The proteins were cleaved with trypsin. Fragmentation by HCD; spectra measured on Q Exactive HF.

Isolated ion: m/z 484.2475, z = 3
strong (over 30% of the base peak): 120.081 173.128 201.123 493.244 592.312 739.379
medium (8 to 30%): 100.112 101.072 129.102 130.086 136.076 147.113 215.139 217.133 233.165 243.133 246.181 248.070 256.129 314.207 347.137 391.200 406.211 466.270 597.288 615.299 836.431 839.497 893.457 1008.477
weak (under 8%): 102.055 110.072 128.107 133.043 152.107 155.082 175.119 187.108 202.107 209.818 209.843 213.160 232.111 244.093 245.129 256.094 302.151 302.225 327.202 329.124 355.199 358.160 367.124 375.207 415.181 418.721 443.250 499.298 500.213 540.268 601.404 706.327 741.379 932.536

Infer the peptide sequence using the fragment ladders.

The precursor appears at m/z 484.2475 with charge 3+; its neutral mass is 1449.721 Da.

The y-ion series, read from the C-terminus, with a start of 19.018 (water plus a proton):
y1 147.113: +128.095 = K
y2 246.181: +99.068 = V
y3 406.211: +160.030 = C(+57.02)
y4 493.244: +87.033 = S
y5 592.312: +99.068 = V
y6 739.379: +147.067 = F
y7 836.431: +97.052 = P
y8 893.457: +57.026 = G
y9 1008.477: +115.020 = tentatively D
Going from the last y ion to the whole peptide (MH+): 442.25 = a gap, left open

Take a proton (1.007) as the start and read the b series from the N-terminus:
b2 201.123: +200.116 = a mass that would fit L/I + S, or T + V
b3 314.207: +113.084 = L/I
b4 443.250: +129.043 = E
b6 615.299: +172.049 = a mass that would fit D + G

Combined: {200.116}LE{115.020}GPFVSC[+57.0215]VK. These steps give only the mass of each gap. Each L may be isoleucine.

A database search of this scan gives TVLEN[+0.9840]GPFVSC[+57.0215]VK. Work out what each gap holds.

200.116 Da is TV, whose residues add up to 200.116.
115.020 Da is N[+0.9840], whose residues add up to 115.027.
Whole peptide: calculated 1449.717 Da, measured 1449.721.

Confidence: secure, 99%
Ion assignments: a2 173.128, y4 493.244, y5 592.312, imm F 120.081, b2 201.123, y6 739.379, y1-H2O 129.102, int(LE-CO) 215.139, y1 147.113, y3 406.211, y2 246.181, int(LE) 243.133, int(SC[+57.0215]) 248.070, b6 615.299, y9 1008.477, int(PF-CO) 217.133, y7 836.431, b6-H2O 597.288, y8 893.457, int(VSC[+57.0215]) 347.137, y1-NH3 130.086, b3 314.207, y7^2+ 418.721, int(LEN[+0.9840]) 358.160, imm E 102.055, imm C(cam) 133.043, int(PF) 245.129, int(LEN[+0.9840]G) 415.181, int(GP) 155.082, b4 443.250, b5-H2O 540.268, int(GPF) 302.151, int(VL) 213.160, int(VS) 187.108